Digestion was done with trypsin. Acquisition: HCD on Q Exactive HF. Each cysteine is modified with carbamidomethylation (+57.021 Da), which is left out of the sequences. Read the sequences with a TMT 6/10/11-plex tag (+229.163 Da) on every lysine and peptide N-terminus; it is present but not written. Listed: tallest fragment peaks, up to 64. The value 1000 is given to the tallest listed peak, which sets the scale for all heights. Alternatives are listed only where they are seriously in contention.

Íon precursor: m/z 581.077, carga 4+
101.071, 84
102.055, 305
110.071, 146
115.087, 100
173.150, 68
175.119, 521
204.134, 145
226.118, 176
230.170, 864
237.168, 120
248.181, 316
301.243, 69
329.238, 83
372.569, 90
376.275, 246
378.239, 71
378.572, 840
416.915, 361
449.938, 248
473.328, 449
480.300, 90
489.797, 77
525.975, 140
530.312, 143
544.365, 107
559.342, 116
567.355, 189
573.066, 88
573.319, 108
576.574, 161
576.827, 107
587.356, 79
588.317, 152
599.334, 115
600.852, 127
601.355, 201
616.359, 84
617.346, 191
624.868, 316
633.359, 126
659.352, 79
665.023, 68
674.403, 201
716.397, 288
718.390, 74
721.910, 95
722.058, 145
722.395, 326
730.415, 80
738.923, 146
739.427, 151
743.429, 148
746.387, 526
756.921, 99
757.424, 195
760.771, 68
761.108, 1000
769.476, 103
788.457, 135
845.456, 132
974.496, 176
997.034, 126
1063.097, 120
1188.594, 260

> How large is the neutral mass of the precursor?
In daltons, 2320.279, from (m/z − 1.00728) × 4.

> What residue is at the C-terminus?
The residue is arginine (R).

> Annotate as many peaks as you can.
175.119,y1
567.355,y5^2
378.572,y5^3
624.868,y6^2
416.915,y6^3
674.403,y7^2
449.938,y7^3
738.923,y8^2
788.457,y9^2
525.975,y9^3
997.034,y14^2
665.023,y14^3
329.238,b1
530.312,b4
617.346,b5
746.387,b6
845.456,b7
974.496,b8
1188.594,b10
716.397,b14^3
616.359,y6-NH3^2
730.415,y8-NH3^2
599.334,b5-H2O
301.243,a1
718.390,a6
576.574,precursor-H2O^4
102.055,imm E
230.170,whole tag
576.827,precursor-H2O^4 isotope
739.427,y8^2 isotope

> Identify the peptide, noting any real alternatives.
VGGSSEVEVN[+0.9840]EKKDR
Conf.: 0.99
Lower-ranked matches: none

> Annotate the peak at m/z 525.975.
The peak at m/z 525.975 belongs to y9^3, i.e. the last 9 residues (VEVNEKKDR), charge 3+.

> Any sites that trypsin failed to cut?
Count: 2. Location: after K12 and K13.

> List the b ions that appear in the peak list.
b1, b4, b5, b6, b7, b8, b10 and b14.